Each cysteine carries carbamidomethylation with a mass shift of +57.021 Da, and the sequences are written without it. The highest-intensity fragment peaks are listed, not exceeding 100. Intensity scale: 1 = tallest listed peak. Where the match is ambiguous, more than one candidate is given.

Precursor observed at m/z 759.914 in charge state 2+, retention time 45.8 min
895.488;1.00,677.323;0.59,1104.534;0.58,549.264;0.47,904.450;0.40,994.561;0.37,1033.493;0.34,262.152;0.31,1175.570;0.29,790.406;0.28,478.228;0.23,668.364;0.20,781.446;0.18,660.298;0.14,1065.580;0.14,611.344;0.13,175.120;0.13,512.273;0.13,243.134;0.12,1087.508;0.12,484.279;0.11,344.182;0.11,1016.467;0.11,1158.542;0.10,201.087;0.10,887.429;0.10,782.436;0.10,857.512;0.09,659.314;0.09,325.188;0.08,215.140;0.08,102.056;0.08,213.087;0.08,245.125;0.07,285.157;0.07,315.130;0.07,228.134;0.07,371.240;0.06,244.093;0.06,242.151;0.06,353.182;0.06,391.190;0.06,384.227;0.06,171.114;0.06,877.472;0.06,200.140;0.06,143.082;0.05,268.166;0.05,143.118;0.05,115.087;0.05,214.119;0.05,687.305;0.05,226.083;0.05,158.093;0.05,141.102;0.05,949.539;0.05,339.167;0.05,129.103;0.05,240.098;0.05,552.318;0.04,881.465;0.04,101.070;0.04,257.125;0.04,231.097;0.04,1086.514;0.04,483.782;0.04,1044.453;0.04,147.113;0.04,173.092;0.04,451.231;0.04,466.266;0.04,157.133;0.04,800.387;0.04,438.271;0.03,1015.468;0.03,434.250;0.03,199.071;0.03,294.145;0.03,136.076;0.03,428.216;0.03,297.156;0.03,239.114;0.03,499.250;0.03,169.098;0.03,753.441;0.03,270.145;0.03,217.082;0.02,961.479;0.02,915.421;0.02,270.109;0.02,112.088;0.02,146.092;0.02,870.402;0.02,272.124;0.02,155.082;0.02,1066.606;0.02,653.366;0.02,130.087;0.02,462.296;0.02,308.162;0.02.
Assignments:
* 887.429 = b7
* 857.512 = y8
* 102.056 = immonium E
* 353.182 = b3-NH3
* 129.103 = y1-H2O
* 240.098 = b2-NH3
* 101.070 = a1
* 257.125 = b2
* 147.113 = y1
* 136.076 = immonium Y
* 239.114 = b2-H2O
* 499.250 = b4
* 870.402 = b7-NH3
* 130.087 = y1-NH3
* 462.296 = y4
Top hit: QQLEYPQAVTTLK (prob. 0.90)
Modifications: none
Calculated mass: 1517.8090 Da
Matched intensity: 7%
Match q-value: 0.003
Residues whose order the peaks leave open: L3-E4, P6-Q7, A8-V9, T10-L12

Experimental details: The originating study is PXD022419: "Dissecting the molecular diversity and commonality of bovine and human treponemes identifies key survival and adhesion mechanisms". The sample: material: cell pellet. Digestion protease: trypsin. The peptides were measured on Q Exactive.